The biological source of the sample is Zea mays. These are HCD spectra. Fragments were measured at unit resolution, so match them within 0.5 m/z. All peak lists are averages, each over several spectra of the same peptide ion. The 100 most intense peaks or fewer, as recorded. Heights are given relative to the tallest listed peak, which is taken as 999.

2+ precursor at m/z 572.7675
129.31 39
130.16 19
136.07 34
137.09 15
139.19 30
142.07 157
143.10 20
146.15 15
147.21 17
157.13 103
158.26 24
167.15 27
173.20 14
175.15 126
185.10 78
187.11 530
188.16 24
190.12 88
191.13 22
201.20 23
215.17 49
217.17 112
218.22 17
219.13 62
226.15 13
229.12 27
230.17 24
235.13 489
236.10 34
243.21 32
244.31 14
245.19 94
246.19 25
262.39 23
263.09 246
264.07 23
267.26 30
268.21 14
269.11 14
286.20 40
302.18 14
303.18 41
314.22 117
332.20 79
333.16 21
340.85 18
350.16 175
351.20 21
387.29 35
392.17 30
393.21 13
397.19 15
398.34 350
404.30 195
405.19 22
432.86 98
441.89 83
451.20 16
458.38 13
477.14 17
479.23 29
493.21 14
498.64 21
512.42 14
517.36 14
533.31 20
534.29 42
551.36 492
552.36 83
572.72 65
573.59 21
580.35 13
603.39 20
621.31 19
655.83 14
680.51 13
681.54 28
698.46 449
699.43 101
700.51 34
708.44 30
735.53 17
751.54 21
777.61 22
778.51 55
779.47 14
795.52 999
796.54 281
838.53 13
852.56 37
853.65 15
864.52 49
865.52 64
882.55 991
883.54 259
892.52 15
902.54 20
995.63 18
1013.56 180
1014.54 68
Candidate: MMSPFFTQR, firm
PTMs: none
Molecular formula: C51H77N13O13S2
Theoretical neutral mass: 1143.5205 Da
Cleavages seen: 8 of 8
Residues whose order the peaks leave open: none
Peaks accounted for: 157.13: y1-H2O; 175.15: y1; 235.13: a2; 245.19: b2-H2O; 263.09: b2; 286.20: y2-NH3; 303.18: y2; 332.20: b3-H2O; 350.16: b3; 351.20: b3 13C; 387.29: y3-NH3; 398.34: y6^2; 404.30: y3; 405.19: y3 13C; 432.86: y7-H2O^2; 441.89: y7^2; 533.31: y4-H2O; 534.29: y4-NH3; 551.36: y4; 552.36: y4 13C; 698.46: y5; 699.43: y5 13C; 778.51: y6-NH3; 779.47: y6-NH3 13C; 795.52: y6; 796.54: y6 13C; 864.52: y7-H2O; 865.52: y7-NH3; 882.55: y7; 883.54: y7 13C; 1013.56: y8; 1014.54: y8 13C